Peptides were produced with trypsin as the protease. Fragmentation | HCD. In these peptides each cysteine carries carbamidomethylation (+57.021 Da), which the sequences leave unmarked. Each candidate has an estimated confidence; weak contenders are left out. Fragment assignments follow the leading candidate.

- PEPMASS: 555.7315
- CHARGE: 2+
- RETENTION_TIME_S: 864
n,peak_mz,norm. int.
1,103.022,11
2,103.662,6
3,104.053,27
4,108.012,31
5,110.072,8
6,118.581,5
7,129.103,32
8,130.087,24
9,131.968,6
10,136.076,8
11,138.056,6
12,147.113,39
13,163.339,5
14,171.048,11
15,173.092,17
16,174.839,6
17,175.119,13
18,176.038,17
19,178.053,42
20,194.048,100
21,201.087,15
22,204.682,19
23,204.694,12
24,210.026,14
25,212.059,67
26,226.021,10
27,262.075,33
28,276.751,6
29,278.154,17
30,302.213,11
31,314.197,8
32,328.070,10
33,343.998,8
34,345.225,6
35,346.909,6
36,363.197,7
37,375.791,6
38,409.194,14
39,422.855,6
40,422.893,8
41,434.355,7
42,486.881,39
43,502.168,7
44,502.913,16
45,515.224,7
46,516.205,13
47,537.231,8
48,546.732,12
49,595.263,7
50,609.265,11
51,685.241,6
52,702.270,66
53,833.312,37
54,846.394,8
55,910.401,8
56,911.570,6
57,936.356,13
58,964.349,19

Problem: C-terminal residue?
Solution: K = lysine.

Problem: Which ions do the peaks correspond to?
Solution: 147.11 is y1 +K; 278.15 is y2 +M; 409.19 is y3 +M; 595.26 is y5 +AD; 516.21 is b4; 702.27 is b6 +AD; 833.31 is b7 +M; 964.35 is b8 +M; 129.10 is y1-18; 130.09 is y1-17; 685.24 is b6-17; 936.36 is a8; 546.73 is p-18^2; 104.05 is imm M

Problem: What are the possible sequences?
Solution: RDEDADMMK
Confidence in the match: confident, 99%